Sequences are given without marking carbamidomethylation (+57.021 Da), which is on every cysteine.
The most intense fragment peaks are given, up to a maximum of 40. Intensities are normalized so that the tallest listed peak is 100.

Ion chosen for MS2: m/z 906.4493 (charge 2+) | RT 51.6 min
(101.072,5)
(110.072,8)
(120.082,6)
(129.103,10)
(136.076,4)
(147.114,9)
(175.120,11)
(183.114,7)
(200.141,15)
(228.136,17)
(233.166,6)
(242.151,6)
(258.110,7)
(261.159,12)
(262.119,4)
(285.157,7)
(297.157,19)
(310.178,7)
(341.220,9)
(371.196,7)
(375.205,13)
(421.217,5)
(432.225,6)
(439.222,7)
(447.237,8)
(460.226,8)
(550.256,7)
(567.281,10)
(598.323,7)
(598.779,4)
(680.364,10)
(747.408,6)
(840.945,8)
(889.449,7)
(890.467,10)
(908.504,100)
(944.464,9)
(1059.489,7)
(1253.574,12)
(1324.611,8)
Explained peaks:
y1 +R: 175.12
y8: 944.46
y9 +D: 1059.49
y10^2 +H: 598.78
y11 +G: 1253.57
y12 +A: 1324.61
b2 +IF: 261.16
b3 +N: 375.21
a2: 233.17
internal LAG: 242.15
imm. Q: 101.07
imm. H: 110.07
imm. F: 120.08
Rank 1: IFNLAGHDGQQNNEVR
Conf.: confident
Modifications: none
Chemical formula: C76H118N26O26
Error: +7.2 ppm
Matched intensity: 25%
Protein match: Importin N-terminal domain-containing protein (CAALFM_C205270WA, A0A1D8PHD1)
Residues: 244-259

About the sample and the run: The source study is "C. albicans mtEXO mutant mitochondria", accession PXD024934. Species: Candida albicans. Sample details: material: isolated mitochondria; extract: FASP trypsin digest. The peptides result from digestion with trypsin. Acquisition: HCD on LTQ Orbitrap Elite.